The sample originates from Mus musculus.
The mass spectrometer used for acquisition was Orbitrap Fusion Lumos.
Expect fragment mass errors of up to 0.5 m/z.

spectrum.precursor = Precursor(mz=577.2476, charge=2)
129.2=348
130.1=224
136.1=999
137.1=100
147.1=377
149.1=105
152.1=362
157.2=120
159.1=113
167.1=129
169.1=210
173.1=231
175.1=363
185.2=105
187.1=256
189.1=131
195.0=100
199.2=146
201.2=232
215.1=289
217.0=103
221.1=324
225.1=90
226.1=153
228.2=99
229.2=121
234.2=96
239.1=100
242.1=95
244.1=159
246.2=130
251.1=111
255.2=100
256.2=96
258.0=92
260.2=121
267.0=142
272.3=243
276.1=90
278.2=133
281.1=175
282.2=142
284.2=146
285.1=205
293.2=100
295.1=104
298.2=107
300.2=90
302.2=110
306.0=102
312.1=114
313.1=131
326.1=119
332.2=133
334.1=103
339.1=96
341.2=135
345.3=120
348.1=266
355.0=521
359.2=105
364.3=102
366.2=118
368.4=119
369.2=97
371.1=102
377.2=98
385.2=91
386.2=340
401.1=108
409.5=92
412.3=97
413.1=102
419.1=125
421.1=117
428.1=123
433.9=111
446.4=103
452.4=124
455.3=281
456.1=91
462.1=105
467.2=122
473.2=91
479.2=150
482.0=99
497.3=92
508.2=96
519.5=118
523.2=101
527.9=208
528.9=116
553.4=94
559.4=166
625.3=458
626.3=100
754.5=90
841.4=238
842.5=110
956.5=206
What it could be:
  VDSEGIS(ph)PNR 0.99
Share of listed intensity explained: 21%
Species: Mus musculus
Observed mass: 1152.481 Da
Annotation: 175.1 y1 +R, 386.2 y3 +PN, 215.1 b2 +VD, 302.2 b3 +S, 157.2 y1-H2O, 455.3 y4-H3PO4, 625.3 y6-H3PO4, 754.5 y7-H3PO4, 841.4 y8-H3PO4, 956.5 y9-H3PO4, 284.2 b3-H2O, 413.1 b4-H2O, 187.1 a2, 456.1 y4-H3PO4 isotope, 626.3 y6-H3PO4 isotope, 842.5 y8-H3PO4 isotope